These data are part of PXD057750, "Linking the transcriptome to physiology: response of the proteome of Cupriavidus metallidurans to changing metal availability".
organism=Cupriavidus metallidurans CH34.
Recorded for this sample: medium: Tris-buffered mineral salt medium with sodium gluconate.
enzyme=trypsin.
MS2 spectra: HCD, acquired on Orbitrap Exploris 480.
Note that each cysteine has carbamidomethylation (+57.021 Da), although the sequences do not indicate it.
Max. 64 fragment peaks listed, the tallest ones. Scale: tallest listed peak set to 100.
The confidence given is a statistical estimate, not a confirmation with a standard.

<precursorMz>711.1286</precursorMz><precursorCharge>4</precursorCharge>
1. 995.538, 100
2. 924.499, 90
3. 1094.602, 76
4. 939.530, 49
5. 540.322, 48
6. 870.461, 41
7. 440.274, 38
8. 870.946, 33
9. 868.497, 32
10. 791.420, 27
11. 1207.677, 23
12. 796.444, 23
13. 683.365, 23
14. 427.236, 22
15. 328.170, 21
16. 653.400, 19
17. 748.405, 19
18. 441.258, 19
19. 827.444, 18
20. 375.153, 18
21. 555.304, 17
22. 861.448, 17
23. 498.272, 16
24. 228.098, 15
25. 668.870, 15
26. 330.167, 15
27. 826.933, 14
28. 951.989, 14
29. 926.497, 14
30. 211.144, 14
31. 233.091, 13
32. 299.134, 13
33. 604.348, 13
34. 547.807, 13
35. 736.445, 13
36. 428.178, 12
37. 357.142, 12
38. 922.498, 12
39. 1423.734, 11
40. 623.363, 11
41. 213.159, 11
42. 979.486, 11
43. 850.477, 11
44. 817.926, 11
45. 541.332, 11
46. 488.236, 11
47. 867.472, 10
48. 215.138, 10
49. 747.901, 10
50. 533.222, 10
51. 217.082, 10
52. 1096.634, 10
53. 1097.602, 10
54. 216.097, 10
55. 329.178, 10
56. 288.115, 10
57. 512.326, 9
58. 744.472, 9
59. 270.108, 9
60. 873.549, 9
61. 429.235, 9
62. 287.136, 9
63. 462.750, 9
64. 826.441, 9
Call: LPMVVLTNAYSASASEIVAGALQDHKR - 0.98
Theoretical neutral mass: 2840.4855 Da
Intensity explained: 77%
Bonds covered: 20 of 26
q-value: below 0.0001
Source protein: C-terminal processing peptidase (ctpA, Q1LRU0)
Position in protein: 303-329
Observed mass: 2840.485 Da
Interpreted peaks: 211.14 = b2, 213.16 = int. VL, 215.14 = int. LT, 216.10 = int. TN, 217.08 = int. SE, 287.14 = int. TNA, 328.17 = int. PMV, 330.17 = int. SEI, 375.15 = int. SASE, 427.24 = int. PMVV, 429.24 = int. SEIV, 440.27 = y3, 441.26 = b4, 462.75 = y8^2, 498.27 = y9^2, 512.33 = a5, 540.32 = b5, 547.81 = y10^2, 555.30 = y4, 604.35 = y11^2, 653.40 = b6, 668.87 = y12^2, 683.37 = y5, 736.45 = b7-H2O, 747.90 = y14^2, 791.42 = y15^2, 796.44 = y6, 817.93 = y16-H2O^2, 826.93 = y16^2, 850.48 = b8-H2O, 861.45 = y17-H2O^2, 867.47 = y7, 868.50 = b8, 870.46 = y17^2, 922.50 = b9-NH3, 924.50 = y8, 939.53 = b9, 951.99 = y18^2, 995.54 = y9, 1094.60 = y10, 1207.68 = y11